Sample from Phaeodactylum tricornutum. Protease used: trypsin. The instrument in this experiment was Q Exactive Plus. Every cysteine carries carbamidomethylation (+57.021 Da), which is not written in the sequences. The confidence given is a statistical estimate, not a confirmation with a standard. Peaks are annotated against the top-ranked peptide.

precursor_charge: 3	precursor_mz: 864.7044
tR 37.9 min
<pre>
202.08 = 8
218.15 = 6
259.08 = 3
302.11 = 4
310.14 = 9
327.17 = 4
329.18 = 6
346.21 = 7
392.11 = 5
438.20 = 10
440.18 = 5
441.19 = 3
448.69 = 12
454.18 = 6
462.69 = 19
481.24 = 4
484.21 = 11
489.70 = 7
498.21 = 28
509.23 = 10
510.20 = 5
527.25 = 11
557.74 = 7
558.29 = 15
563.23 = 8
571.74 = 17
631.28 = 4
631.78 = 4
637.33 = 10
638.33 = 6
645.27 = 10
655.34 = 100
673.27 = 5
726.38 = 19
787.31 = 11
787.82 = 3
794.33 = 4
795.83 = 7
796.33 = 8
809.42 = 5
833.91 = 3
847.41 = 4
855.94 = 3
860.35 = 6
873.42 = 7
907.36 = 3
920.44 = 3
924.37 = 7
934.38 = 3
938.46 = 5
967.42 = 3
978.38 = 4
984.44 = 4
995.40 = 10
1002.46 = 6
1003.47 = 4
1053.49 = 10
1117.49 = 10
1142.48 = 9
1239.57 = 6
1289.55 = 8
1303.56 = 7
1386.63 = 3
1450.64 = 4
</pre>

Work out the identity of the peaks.
y2 +AK at 218.15; y3 +Q at 346.21; y5 +PD at 558.29; y6 +P at 655.34; y7 +A at 726.38; y8 +M[+15.9949] at 873.42; y9 +E at 1002.46; y10 +D at 1117.49; y11 +W at 1303.56; y12 +F at 1450.64; b2 +NS at 202.08; b6 at 510.20; b7 +Y at 673.27; b8 +N at 787.31; b9 +H at 924.37; b9(2+) at 462.69; b10 +A at 995.40; b10(2+) at 498.21; b11 +F at 1142.48; b11(2+) at 571.74; b12 +F at 1289.55; b12(2+) at 645.27; b14(2+) +WD at 795.83; b15(2+) +E at 860.35; y3-NH3 at 329.18; y6-H2O at 637.33; y9-CH4SO at 938.46; y9-H2O at 984.44; y10-CH4SO at 1053.49; y11-CH4SO at 1239.57; y12-CH4SO at 1386.63; b9-NH3 at 907.36; b9-NH3(2+) at 454.18; b10-NH3 at 978.38; b10-NH3(2+) at 489.70; b11-NH3(2+) at 563.23; WD internal at 302.11; PPD internal at 310.14; DEM[+15.9949] internal at 392.11; PPDQ internal at 438.20; PPDQA internal at 509.23; b14(2+) isotope at 796.33

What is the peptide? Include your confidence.
* NSGGGHYNHAFFWDEM[+15.9949]APPDQAK [near certain]

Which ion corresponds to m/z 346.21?
You are looking at y3 at m/z 346.21, which corresponds to the last 3 residues (QAK), charge 1+.